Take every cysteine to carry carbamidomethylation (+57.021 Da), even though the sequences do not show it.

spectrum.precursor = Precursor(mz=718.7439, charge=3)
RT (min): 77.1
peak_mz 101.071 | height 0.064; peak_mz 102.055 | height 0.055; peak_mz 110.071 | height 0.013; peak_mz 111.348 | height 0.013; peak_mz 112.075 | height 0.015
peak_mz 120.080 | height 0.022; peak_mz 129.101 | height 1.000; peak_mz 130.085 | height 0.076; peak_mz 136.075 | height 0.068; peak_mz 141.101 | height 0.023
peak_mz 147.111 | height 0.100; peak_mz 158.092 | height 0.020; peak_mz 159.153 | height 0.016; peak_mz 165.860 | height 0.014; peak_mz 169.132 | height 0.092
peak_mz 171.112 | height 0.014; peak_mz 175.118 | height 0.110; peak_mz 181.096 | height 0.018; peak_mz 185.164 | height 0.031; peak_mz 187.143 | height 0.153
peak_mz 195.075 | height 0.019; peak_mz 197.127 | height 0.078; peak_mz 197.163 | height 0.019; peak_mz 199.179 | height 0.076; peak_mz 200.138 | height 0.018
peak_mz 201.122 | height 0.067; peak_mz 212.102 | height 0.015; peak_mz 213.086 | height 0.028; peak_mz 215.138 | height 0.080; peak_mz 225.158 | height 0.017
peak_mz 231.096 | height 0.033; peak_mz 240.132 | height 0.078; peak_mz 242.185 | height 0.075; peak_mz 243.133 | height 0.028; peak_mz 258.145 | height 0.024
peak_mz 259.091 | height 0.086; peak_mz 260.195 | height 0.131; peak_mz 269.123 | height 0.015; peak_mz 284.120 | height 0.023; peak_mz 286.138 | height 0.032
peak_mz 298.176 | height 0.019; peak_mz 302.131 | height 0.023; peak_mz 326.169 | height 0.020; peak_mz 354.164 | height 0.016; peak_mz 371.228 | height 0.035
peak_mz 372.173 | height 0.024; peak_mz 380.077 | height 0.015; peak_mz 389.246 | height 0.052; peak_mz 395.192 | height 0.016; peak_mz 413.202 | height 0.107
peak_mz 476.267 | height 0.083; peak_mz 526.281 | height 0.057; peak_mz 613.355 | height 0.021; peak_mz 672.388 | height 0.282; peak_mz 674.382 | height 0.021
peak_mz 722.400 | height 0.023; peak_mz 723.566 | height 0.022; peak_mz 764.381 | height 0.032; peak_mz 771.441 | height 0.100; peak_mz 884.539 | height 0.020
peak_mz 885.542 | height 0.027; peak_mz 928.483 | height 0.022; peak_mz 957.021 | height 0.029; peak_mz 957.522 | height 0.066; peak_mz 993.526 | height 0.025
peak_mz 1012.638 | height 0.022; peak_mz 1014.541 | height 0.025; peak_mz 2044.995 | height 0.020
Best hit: LKEELVTEAEKLVPVTDLK 99%
Molecular formula: C97H168N22O32 | Theoretical neutral mass: 2153.2195 Da | Bonds covered: 9 of 18 | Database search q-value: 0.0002 | Protein: DUF349 domain-containing protein (SCO1511, Q8CK26) | Location: 278-296 | Organism: Streptomyces coelicolor | Measured neutral mass: 2153.210 Da
Interpreted peaks: 102.055 imm(E); 129.101 y1-18; 130.085 y1-17; 147.111 y1; 225.158 b2-17; 242.185 b2; 260.195 y2; 284.120 int TEA-18; 298.176 b5-18^2; 302.131 int TEA; 354.164 int EEL-18; 371.228 b3; 372.173 int EEL; 413.202 int PVTD; 476.267 y4; 526.281 int PVTDL; 613.355 b5; 672.388 y6; 771.441 y14^2; 884.539 y8; 957.021 y17^2; 1012.638 y9

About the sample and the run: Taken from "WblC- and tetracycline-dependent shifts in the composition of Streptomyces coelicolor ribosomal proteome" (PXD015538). The analysed material came from Streptomyces coelicolor A3(2). The sample: strain: A3(2); material: 70S ribosome fraction; genotype: wild type; treatment: untreated. enzyme=trypsin. The fragmentation method was HCD, and the measurements were made on Q Exactive.